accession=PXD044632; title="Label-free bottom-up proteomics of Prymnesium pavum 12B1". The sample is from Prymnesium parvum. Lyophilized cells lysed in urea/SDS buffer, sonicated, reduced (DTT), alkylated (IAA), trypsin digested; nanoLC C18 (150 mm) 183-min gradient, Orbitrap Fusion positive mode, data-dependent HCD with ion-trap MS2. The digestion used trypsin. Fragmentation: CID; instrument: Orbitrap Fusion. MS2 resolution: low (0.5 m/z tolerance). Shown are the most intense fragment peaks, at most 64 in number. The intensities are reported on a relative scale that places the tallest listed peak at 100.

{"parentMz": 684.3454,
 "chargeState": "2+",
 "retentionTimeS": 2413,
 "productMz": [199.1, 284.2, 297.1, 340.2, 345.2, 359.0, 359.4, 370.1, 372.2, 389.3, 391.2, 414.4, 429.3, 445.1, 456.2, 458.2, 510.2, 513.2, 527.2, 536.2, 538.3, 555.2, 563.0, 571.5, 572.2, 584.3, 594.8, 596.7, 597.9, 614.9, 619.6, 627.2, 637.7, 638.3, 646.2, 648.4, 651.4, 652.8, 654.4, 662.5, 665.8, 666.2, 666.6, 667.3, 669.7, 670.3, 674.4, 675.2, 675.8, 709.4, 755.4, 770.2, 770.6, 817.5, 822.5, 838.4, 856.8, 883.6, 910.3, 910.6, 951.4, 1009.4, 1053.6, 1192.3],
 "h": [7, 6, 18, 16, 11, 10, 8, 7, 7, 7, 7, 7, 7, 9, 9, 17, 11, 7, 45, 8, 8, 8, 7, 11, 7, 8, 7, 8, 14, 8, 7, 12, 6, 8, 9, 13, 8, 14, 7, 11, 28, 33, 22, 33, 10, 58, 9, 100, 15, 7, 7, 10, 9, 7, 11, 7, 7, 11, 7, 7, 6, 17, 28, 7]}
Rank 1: LGGSPSAQPDVPSR
P(correct): 90%
Modifications: none
Chemical formula: C57H94N18O21
Monoisotopic mass: 1366.6841 Da
Precursor mass error: -5.7 ppm
Intensity explained: 32%
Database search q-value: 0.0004
Protein: Uncharacterized protein (AB1Y20_000397, A0AB34K9Z5)
Protein positions: 109-122
Order taken from the database: L1-S4, P5-Q8, P9-D10, P12-R14
Interpreted peaks:
m/z 675.2: precursor-H2O++
m/z 670.3: y6
m/z 527.2: y10++
m/z 297.1: b4-H2O
m/z 1009.4: b11
m/z 458.2: y4
m/z 359.0: y3
m/z 555.2: y5-H2O
m/z 910.3: b10